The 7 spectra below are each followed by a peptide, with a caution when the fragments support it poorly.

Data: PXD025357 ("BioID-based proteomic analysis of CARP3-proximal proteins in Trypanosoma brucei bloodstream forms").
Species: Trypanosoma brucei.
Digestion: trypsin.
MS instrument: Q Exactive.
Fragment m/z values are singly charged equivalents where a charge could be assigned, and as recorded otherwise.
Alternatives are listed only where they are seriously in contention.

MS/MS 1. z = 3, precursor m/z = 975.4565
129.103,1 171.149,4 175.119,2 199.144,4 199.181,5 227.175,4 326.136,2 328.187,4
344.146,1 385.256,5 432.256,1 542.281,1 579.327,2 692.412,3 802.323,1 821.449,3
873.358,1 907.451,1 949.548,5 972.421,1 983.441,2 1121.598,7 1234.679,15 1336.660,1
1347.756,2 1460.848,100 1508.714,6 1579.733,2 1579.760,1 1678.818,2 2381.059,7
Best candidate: VVEVDPGDC[+57.0215]C[+57.0215]IVAPETVVHC[+57.0215]EGDPIR via the M+2 peak (confidence 90%)
Mods: carbamidomethylation on C9, carbamidomethylation on C10 and carbamidomethylation on C20 | Order not fixed by the main ion series: V4-D5, P6-I11, P14-V18, H19-D23, P24-I25
Fragment assignments:
171.149 a2
175.119 y1
199.144 b2
328.187 b3
385.256 y3
542.281 b5
983.441 y8
1508.714 y13
1579.760 y14
1678.818 y15
2381.059 y21

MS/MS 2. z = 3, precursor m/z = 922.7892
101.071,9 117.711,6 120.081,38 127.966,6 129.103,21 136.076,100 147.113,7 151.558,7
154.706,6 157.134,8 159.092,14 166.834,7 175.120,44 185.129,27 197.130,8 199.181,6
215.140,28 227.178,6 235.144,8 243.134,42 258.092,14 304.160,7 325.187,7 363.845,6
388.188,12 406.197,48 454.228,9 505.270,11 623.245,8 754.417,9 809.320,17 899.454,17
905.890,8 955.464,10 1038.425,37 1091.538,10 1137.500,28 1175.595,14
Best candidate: EIYVPTSINTVADIIVTQWNC[+71.0371]C[+57.0215]R (confidence 40%)
Fragment assignments:
101.071 imm Q
136.076 imm Y
159.092 imm W
175.120 y1
197.130 int VP
199.181 int II-CO
215.140 a2
227.178 int II
243.134 b2
388.188 b3-H2O
406.197 b3
505.270 b4
623.245 y4
809.320 y5
1038.425 y7
1137.500 y8

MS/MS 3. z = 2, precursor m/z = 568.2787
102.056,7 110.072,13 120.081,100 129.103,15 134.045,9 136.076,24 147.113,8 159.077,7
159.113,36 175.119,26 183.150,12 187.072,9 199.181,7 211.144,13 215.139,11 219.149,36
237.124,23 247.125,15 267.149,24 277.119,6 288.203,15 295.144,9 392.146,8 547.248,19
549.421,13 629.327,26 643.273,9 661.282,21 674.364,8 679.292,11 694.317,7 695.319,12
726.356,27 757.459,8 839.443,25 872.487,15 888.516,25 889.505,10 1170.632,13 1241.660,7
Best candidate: VFEDTSPLID (confidence 65%)
Fragment assignments:
102.056 imm E
120.081 imm F
134.045 y1
219.149 a2
247.125 y2
392.146 int FED
661.282 b6-H2O
679.292 b6

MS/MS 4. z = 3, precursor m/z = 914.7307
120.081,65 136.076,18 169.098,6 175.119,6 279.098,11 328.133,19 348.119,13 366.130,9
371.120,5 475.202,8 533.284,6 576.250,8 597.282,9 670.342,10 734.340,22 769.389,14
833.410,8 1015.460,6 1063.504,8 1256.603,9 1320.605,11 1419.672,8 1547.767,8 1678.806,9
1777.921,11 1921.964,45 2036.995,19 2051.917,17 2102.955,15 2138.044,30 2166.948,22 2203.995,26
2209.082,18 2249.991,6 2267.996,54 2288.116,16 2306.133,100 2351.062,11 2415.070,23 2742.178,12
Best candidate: C[+39.9949]ALFTDDEEMKVEQTEVHM[+15.9949]QFR (confidence 70%)
Fragment assignments:
120.081 imm F
175.119 y1
328.133 b3
475.202 b4
533.284 y4-CH4SO
576.250 b5
597.282 y4
670.342 y5-CH4SO
734.340 y5
833.410 y6
1063.504 y8
1256.603 y10-CH4SO
1320.605 y10
1419.672 y11
1547.767 y12
1678.806 y13
2051.917 y16
2102.955 y17-CH4SO
2166.948 y17
2203.995 y18-CH4SO
2249.991 y18-H2O
2267.996 y18
2351.062 y19-CH4SO
2415.070 y19
2742.178 prec

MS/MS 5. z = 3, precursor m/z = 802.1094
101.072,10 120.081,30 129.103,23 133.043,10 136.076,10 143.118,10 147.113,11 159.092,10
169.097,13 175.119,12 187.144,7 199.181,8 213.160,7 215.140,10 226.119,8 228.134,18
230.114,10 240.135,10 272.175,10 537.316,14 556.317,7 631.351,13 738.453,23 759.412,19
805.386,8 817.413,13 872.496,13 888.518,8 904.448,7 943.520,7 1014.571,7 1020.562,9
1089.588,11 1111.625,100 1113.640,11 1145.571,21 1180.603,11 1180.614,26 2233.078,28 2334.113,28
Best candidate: VIVH[+57.0215]LSSINC[+57.0215]LPAALQTALGNR (confidence 35%)
Fragment assignments:
101.072 imm Q
133.043 imm C(cam)
175.119 y1
213.160 b2
240.135 int PAA
556.317 y11²⁺
631.351 y6
759.412 y7
872.496 y8
1014.571 y10
1111.625 y11
1180.614 b10

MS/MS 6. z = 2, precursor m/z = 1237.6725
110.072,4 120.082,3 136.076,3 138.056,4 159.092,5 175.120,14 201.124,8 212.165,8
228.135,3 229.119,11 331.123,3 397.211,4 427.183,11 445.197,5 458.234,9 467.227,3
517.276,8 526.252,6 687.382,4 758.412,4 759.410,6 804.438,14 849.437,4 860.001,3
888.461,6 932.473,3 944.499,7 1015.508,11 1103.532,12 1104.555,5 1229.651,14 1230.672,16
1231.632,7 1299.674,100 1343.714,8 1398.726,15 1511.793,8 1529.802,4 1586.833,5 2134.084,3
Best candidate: TLTASFLDILVPVPSDAFKPEGR via the M+1 peak (confidence 90%)
Mods: none | Order not fixed by the main ion series: T1-D8, P12-V13, P14-D16, A17-K19, P20-G22
Fragment assignments:
120.082 imm F
175.120 y1
201.124 int LD-CO
229.119 int LD
458.234 y4
804.438 y7
849.437 b8
944.499 b9-H2O
1103.532 y10
1299.674 y12
1398.726 y13
1511.793 y14

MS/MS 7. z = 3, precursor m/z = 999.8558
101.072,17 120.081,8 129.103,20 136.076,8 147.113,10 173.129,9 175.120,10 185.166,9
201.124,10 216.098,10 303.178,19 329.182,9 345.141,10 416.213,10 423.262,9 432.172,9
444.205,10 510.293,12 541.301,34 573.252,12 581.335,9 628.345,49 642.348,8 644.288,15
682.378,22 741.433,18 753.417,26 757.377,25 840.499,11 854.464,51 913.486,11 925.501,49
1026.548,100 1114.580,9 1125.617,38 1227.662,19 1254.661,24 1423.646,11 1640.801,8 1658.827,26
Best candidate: ADSGLEALKQTLSSQEVTATATASYLKGR via the M+1 peak (confidence 90%)
Mods: none | Order not fixed by the main ion series: A1-L5, K9-T11, S13-E16, V17-G28
Fragment assignments:
101.072 imm Q
136.076 imm Y
175.120 y1
416.213 a5
444.205 b5
573.252 b6
644.288 b7
757.377 b8
1114.580 b11
1227.662 b12
1640.801 b16-H2O
1658.827 b16